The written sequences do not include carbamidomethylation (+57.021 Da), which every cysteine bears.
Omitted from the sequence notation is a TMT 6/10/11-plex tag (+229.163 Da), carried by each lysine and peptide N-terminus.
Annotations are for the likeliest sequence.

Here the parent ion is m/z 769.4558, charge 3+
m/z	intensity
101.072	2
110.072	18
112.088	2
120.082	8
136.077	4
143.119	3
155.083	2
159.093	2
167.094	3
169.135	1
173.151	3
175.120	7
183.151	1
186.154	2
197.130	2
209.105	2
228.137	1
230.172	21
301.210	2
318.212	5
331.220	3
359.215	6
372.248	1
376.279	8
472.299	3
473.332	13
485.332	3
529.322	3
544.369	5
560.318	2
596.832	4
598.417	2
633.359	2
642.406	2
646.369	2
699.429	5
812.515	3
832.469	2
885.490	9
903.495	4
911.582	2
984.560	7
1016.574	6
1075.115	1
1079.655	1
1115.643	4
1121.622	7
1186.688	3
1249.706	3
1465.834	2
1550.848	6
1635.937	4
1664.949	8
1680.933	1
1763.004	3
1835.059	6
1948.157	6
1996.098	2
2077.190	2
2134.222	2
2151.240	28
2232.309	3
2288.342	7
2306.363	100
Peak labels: no ion series assigned
First choice: unknown
Precursor neutral mass: 2305.346 Da

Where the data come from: The sample comes from Cupriavidus necator H16. Digestion: trypsin. Instrument: Q Exactive. Fragment peaks have been charge-reduced to 1+ wherever their charge could be determined.